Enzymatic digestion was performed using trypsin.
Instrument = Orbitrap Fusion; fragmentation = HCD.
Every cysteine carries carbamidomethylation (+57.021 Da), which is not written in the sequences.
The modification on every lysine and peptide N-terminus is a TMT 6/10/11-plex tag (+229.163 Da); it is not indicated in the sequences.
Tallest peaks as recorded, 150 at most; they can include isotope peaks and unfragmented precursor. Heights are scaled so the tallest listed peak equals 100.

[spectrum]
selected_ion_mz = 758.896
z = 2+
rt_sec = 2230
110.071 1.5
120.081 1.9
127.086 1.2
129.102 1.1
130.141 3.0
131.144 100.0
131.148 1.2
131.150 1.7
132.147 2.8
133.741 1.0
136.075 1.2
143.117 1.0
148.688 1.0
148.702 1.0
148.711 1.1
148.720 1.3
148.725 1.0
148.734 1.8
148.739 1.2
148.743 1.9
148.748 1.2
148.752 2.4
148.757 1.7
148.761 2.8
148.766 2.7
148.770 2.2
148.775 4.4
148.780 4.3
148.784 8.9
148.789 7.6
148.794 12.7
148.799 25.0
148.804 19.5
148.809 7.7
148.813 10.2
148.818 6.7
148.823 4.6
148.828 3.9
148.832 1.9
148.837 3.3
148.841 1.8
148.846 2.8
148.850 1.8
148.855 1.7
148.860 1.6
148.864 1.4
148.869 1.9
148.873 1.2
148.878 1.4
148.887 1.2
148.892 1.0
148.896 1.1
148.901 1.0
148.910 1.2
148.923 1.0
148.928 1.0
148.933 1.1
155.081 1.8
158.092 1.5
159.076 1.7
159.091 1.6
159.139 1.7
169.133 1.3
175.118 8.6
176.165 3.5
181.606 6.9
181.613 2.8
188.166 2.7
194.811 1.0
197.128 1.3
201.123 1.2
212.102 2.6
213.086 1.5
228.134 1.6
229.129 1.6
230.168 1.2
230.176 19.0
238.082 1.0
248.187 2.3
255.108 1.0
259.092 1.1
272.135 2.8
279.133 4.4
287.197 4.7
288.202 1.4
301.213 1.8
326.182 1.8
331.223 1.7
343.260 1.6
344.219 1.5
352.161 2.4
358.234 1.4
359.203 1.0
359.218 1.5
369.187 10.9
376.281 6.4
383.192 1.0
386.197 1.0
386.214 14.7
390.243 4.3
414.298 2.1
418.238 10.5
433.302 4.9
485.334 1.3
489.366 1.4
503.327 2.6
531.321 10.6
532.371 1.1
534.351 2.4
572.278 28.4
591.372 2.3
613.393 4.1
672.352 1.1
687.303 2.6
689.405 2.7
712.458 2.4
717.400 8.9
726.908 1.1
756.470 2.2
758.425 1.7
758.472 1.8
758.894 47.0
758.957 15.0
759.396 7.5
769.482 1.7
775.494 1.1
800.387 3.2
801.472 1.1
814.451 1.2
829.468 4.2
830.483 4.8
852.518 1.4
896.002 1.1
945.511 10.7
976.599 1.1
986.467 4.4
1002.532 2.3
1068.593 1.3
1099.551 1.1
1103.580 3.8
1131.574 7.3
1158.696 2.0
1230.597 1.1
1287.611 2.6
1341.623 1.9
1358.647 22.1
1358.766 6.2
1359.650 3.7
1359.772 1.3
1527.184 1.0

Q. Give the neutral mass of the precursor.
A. Take the m/z, subtract 1.00728, multiply what remains by 2, and you get 1515.777 Da.

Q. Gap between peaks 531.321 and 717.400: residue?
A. Subtraction gives 186.079, which matches the residue mass of tryptophan (W) (186.079).

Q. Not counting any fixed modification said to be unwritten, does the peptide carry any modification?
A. No reportable modification.

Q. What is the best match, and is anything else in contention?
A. {"GMLWIDGEPNR": 0.99}

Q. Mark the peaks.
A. 175.12 y1, 386.21 y3, 572.28 y5, 687.30 y6, 800.39 y7, 986.47 y8, 1099.55 y9, 1230.60 y10, 287.20 b1, 418.24 b2, 531.32 b3, 717.40 b4, 830.48 b5, 945.51 b6, 1002.53 b7, 1131.57 b8, 158.09 y1-NH3, 272.14 y2-NH3, 369.19 y3-NH3, 390.24 a2, 503.33 a3, 689.41 a4, 1103.58 a8, 758.89 precursor^2+, 159.09 W immonium, 130.14 reporter, 131.14 reporter, 131.15 reporter, 131.15 reporter, 132.15 reporter iso1, 288.20 b1 iso1, 759.40 precursor^2+ iso1

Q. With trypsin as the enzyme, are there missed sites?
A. Count: 0.